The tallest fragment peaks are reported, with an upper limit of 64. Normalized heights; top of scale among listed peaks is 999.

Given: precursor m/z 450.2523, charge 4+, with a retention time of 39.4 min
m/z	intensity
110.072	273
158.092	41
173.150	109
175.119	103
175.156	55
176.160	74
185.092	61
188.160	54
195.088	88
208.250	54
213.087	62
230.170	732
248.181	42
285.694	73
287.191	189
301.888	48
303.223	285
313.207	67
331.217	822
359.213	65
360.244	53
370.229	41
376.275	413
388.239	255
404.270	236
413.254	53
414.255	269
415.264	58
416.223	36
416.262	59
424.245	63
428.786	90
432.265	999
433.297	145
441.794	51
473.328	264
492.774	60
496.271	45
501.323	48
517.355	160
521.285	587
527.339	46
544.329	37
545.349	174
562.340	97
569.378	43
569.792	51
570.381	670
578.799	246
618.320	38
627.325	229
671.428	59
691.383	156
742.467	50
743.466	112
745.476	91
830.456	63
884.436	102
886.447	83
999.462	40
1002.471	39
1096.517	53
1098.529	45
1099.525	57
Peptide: (tmt)-TTLPDGHREEGK(tmt) (confidence 99%)
Formula: C71[13C]8H130N20[15N]2O25
Calculated monoisotopic mass: 1796.9787 Da
Mass error: +0.8 ppm
Bonds covered: 11 of 11
Protein's organism: Mus musculus
Measured neutral mass: 1796.980 Da
What each peak is: y1+ 376.275, y2+ 433.297, y3+ 562.340, y4+ 691.383, y5++ 424.245, y6++ 492.774, y7++ 521.285, y8++ 578.799, y9++ 627.325, b1+ 331.217, b2+ 432.265, b3+ 545.349, y3-H2O+ 544.329, y5-NH3+ 830.456, y8-H2O++ 569.792, y9-H2O++ 618.320, b2-H2O+ 414.255, b3-H2O+ 527.339, a1+ 303.223, a2+ 404.270, a3+ 517.355, int(PD-CO) 185.092, int(GH) 195.088, int(PD) 213.087, immonium H 110.072, tag ion 230.170

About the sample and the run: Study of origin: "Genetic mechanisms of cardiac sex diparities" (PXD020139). In terms of species, the sample is from Mus musculus. Proteolysis was carried out with trypsin. Tandem mass spectra were obtained on Q Exactive HF by means of HCD fragmentation.